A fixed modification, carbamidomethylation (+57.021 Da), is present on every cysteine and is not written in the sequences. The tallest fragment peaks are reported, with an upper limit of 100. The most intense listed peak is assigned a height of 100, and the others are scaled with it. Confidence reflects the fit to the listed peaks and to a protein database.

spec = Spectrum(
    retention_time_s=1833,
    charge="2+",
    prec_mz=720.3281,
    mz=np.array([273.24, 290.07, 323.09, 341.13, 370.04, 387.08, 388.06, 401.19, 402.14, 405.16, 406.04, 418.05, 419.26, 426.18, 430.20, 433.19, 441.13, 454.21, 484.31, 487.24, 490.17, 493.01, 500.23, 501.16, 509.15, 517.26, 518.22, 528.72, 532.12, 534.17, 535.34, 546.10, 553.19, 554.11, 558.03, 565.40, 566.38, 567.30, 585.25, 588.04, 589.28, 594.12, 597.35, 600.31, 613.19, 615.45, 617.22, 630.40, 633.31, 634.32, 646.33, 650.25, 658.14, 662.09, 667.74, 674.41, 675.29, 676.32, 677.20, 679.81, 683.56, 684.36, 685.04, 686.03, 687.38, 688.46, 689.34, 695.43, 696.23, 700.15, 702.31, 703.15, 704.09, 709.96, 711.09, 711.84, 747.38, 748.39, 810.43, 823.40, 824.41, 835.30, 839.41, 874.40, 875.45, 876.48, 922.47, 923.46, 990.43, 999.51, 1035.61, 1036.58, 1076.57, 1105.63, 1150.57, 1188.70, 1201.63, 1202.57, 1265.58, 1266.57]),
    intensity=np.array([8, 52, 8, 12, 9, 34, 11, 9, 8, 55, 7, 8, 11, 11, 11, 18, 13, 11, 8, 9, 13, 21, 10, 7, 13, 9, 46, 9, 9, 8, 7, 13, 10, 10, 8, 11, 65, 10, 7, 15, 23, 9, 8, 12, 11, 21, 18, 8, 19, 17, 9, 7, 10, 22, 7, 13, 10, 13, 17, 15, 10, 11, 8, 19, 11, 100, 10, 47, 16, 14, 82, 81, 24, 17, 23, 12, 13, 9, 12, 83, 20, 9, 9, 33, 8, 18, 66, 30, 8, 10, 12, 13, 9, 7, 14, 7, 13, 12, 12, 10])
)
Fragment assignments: 419.26 y3 | 566.38 y4 | 695.43 y5 | 823.40 y6 | 922.47 y7 | 1035.61 y8 | 1150.57 y9 | 405.16 b3 | 518.22 b4 | 617.22 b5 | 874.40 b7 | 1265.58 b10 | 401.19 y3-H2O | 387.08 b3-H2O | 500.23 b4-H2O | 490.17 a4 | 290.07 b2 or y2 | 406.04 b3 iso1 | 567.30 y4 iso1 | 696.23 y5 iso1 | 824.41 y6 iso1 | 875.45 b7 iso1 | 923.46 y7 iso1 | 1266.57 b10 iso1
Suggested sequence: [Formyl]-M[Oxidation]NDIVKEFEDR
Confidence: 75%
Neutral mass: 1438.642 Da

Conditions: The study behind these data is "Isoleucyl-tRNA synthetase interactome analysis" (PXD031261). Species: Homo sapiens. Sample conditions: strain: HEK293T; material: cells; extract: anti-Flag affinity purification eluate, in-gel tryptic digest. The peptides result from digestion with trypsin. The instrument was Orbitrap Fusion Lumos, and the fragmentation method was CID. Fragment tolerance: 0.5 m/z.